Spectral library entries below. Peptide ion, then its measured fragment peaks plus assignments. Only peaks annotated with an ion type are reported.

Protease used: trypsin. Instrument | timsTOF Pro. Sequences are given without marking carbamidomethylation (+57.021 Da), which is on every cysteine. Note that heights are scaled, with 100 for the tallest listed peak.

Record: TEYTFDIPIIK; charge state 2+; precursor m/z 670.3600
{470.331, 100} = y4, {698.440, 62} = y6, {946.557, 59} = y8, {845.513, 58} = y7,
{583.415, 35} = y5, {364.146, 15} = internal-TFD, {1109.623, 14} = y9, {928.551, 9} = y8-H2O,
{394.157, 9} = b3, {527.212, 7} = internal-YTFD, {260.195, 7} = y2, {495.209, 7} = b4,
{477.197, 7} = b4-H2O, {739.290, 6} = b6-H2O, {231.096, 6} = b2, {757.300, 6} = b6,
{376.149, 5} = b3-H2O, {1092.591, 5} = y9-NH3, {263.102, 4} = internal-FD, {852.372, 4} = b7-H2O,
{324.228, 4} = internal-IPI, {477.232, 4} = internal-TFDI, {661.357, 3} = prec-H2O++, {467.213, 3} = a4
Certainty: confident, 99%